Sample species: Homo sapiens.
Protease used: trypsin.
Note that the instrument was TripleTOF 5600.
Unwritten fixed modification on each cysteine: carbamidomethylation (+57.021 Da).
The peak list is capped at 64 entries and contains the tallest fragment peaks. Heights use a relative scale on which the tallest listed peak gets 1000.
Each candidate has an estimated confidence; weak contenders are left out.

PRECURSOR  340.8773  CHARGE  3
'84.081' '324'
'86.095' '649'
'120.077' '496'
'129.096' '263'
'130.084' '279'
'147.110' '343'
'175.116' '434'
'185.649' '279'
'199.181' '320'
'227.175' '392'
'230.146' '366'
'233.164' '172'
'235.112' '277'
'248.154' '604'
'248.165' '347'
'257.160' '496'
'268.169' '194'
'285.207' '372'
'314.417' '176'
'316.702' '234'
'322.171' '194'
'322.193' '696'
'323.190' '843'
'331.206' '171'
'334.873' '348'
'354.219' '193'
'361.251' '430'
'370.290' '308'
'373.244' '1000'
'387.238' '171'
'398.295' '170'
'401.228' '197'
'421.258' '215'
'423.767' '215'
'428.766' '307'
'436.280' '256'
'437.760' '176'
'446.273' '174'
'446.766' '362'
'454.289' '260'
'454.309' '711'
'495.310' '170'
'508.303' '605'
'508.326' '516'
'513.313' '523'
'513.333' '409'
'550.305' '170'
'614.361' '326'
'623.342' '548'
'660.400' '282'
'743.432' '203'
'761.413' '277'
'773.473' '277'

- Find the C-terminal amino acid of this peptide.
  That is lysine (K).

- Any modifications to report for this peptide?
  None to report.

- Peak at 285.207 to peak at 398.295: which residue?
  Spacing 113.088 -> leucine or isoleucine (L/I), residue mass 113.084.

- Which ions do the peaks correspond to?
  86.095 Imm-L/I; 508.303 y4; 248.154 b4-H2O++; 623.342 y5; 513.313 b4; 257.160 b4++; 361.251 y3; 285.207 b2; 230.146 y2-H2O; 334.873 parent-H2O+++; 248.165 y2; 147.110 y1; 84.081 Imm-K-NH3; 370.290 a3; 130.084 y1-NH3; 773.473 b6; 437.760 b7++; 387.238 b6++; 398.295 b3; 495.310 b4-H2O

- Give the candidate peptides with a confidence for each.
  {"RKIDFLTK": 0.99}